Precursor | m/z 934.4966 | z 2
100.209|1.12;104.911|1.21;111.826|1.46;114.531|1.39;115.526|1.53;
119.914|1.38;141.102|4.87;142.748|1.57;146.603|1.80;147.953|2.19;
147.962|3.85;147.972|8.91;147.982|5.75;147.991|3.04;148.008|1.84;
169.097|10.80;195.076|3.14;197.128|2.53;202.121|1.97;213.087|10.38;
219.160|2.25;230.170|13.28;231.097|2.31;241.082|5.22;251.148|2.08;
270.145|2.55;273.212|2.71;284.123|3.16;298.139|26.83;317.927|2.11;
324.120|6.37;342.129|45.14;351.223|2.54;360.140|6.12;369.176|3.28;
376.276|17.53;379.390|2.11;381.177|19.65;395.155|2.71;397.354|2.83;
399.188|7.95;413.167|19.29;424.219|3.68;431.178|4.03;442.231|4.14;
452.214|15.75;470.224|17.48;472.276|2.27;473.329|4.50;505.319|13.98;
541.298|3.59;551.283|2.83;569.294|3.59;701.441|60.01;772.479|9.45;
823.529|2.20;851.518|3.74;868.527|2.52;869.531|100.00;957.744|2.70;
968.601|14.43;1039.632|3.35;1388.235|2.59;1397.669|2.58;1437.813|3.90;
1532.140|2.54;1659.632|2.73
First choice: (+42.01)-SETAPAETAVPAPVEK(+229.16) (confidence 99%)
Modified residues: acetylation on the N-terminus and a TMT 6/10/11-plex tag on K16
Molecular formula: C79[13C]4H135N18[15N]O29
Protein's organism: Canis lupus
Precursor neutral mass: 1866.979 Da
Order not fixed by the main ion series: S1-T3, P5-T8, P13-V14
Peak assignments: y6 at 869.531 | y4 at 701.441 | b3-H2O at 342.129 | internal PAE at 298.139 | b4-H2O at 413.167 | y1 at 376.276 | internal PAETA at 470.224 | y7 at 968.601 | y2 at 505.319 | whole tag at 230.170 | internal AP at 169.097 | y5 at 772.479 | internal ETAP at 399.188 | b3 at 360.140 | b2-H2O at 241.082 | internal AP-CO at 141.102 | b4 at 431.178 | y12 at 1437.813 | y6-H2O at 851.518 | internal PAETAV at 569.294 | y8 at 1039.632 | internal APAE at 369.176 | internal TAP at 270.145 | internal VP at 197.128 | a2 at 231.097

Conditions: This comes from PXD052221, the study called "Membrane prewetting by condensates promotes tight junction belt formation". The sample comes from Canis lupus familiaris. Proteolysis: trypsin. Recorded on Orbitrap Fusion Lumos.